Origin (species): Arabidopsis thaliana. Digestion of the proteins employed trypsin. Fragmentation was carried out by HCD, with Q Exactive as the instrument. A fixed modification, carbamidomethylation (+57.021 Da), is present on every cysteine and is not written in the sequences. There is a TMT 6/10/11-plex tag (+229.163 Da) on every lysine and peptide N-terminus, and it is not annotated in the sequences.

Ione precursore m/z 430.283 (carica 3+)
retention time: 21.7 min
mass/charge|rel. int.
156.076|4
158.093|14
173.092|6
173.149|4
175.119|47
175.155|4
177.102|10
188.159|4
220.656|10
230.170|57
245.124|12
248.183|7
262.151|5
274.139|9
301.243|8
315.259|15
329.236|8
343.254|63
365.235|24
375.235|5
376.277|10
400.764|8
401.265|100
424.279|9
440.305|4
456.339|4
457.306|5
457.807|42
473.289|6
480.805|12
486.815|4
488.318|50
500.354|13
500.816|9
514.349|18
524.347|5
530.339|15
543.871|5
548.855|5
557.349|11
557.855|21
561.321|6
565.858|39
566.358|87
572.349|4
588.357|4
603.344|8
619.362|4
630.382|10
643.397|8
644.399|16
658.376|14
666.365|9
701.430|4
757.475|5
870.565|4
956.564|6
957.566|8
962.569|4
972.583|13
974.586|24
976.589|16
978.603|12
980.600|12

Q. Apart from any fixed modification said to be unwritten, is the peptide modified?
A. No, none to report.

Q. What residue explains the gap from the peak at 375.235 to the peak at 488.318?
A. The peaks are 113.083 apart, matching leucine or isoleucine (L/I) with residue mass 113.084.

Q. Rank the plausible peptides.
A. VKDLLSR (confidence 0.99)

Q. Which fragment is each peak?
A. 158.093 is y1-NH3, 175.119 is y1, 230.170 is tag ion, 245.124 is y2-NH3, 262.151 is y2, 301.243 is a1, 329.236 is b1, 375.235 is y3, 401.265 is b3++, 424.279 is p-H2O+++, 457.807 is b4++, 480.805 is y6++, 488.318 is y4, 514.349 is b5++, 548.855 is b6-H2O++, 603.344 is y5

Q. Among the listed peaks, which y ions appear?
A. y1, y2, y3, y4, y5 and y6.